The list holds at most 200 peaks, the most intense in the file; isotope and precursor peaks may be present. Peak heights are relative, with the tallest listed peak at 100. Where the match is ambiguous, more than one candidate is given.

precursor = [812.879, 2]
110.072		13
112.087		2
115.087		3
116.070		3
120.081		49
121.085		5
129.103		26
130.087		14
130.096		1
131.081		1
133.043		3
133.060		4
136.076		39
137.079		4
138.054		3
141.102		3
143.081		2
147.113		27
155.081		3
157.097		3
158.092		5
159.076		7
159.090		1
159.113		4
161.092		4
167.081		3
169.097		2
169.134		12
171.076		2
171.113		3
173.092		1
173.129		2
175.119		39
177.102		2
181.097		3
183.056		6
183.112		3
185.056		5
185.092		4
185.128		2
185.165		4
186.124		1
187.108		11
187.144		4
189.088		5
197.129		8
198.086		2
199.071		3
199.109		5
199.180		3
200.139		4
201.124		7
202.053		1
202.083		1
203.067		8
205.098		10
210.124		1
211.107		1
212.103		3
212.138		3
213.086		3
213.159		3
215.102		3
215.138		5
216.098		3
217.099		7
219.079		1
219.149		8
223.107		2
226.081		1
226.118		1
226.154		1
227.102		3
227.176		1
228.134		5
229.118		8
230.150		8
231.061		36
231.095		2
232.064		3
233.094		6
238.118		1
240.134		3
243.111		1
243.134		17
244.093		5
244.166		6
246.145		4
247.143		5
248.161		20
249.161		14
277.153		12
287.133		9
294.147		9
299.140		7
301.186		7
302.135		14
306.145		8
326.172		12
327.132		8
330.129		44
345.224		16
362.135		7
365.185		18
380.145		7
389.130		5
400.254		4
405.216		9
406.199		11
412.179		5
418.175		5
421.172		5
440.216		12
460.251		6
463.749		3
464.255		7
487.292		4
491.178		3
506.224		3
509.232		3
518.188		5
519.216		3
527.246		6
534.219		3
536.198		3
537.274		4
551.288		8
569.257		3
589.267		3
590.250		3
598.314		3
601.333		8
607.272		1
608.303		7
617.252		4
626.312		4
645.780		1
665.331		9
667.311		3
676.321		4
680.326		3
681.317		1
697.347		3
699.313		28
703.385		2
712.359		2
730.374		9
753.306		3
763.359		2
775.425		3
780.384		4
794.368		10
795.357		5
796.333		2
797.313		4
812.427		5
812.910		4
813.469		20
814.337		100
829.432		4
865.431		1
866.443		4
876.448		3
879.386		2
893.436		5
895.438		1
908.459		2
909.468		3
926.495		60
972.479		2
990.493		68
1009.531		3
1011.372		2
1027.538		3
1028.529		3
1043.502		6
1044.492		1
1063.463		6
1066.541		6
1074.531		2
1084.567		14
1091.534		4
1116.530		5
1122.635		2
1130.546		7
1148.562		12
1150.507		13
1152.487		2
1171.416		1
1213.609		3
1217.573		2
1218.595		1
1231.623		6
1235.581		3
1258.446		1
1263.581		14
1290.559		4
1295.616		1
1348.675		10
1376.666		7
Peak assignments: 120.081: F immonium, 121.085: F immonium iso1, 129.103: y1-H2O, 130.087: y1-NH3, 147.113: y1, 203.067: a2, 230.150: y2-CH4SO, 231.061: b2, 232.064: b2 iso1, 294.147: y2, 301.186: y3-CH4SO, 302.135: a3, 306.145: internal FGT, 326.172: internal PVE, 330.129: b3, 365.185: y3, 400.254: y4-CH4SO, 405.216: internal VFGT, 440.216: internal PVEN, 464.255: y4, 506.224: a5, 527.246: internal PVENS, 534.219: b5, 537.274: y10-H2O++, 551.288: y5, 601.333: y6-CH4SO, 617.252: b6-H2O, 626.312: internal PVENSV, 665.331: y6, 730.374: y7-CH4SO, 794.368: y7, 893.436: y8, 926.495: y9-CH4SO, 972.479: y9-H2O, 990.493: y9, 1027.538: y10-CH4SO, 1084.567: y11-CH4SO, 1091.534: y10, 1130.546: y11-H2O, 1148.562: y11, 1295.616: y12
Shortlist:
  DDVFGTPVENSVAM(ox)K (99%)
Modifications: oxidation on M14
Chemical formula: C69H109N17O26S
Cleavages seen: 13 of 14
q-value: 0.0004
Order not shown by the fragments: none

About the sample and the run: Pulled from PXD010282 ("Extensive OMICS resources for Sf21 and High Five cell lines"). Species in the dataset: Spodoptera frugiperda and Trichoplusia ni. Experimental condition: strain: Sf21; material: cells; extract: tryptic peptides, high pH reversed-phase prefractionated; method: MaxQuant Andromeda peak list, HCD FTMS. Digestion enzyme: trypsin. These are deconvoluted peaks, so an ion of higher charge, the precursor included, can appear at its 1+ m/z.